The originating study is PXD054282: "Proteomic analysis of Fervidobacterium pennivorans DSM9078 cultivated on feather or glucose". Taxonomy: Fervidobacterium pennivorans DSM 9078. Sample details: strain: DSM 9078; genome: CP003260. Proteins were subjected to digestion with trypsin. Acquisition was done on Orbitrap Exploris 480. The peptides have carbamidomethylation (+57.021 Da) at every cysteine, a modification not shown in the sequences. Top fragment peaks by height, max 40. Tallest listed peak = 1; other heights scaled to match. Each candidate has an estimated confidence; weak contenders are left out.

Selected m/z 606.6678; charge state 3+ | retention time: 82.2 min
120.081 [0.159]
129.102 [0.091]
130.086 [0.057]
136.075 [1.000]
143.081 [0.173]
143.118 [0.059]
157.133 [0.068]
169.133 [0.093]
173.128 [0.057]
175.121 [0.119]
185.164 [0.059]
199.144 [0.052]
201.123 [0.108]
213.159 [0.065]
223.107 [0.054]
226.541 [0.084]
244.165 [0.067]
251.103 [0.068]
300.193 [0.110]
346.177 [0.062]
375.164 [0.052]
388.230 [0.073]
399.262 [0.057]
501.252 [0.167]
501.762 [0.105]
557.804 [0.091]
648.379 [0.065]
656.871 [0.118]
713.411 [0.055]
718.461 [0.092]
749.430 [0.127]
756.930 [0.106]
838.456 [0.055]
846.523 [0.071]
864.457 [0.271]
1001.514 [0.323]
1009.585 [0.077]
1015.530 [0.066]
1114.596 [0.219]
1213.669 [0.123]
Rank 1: AAYSIVVLHDTFLAAAR, very strong, 99%
Modifications: none; Formula: C84H132N22O23; Theoretical neutral mass: 1816.9836 Da; Precursor error: -1.1 ppm; Explained intensity: 76%; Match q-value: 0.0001; From protein: Amidophosphoribosyltransferase (purF, H9UES0); Residues: 149-165; Protein's organism: Fervidobacterium pennivorans; Neutral mass: 1816.982 Da
Identified fragments: 136.075 = immonium Y, 1001.514 = y9, 864.457 = y8, 1114.596 = y10, 143.081 = b2, 120.081 = immonium F, 749.430 = y7, 1213.669 = y11, 175.121 = y1, 656.871 = y12++, 300.193 = int(SIV), 201.123 = int(SI), 756.930 = y14++, 557.804 = y10++, 388.230 = y4, 251.103 = int(YS), 648.379 = y6, 213.159 = int(IV), 185.164 = int(IV-CO), 173.128 = int(SI-CO), 399.262 = int(SIVV), 838.456 = y15++, 713.411 = y13++, 223.107 = int(YS-CO), 375.164 = b4-H2O, 199.144 = int(VV)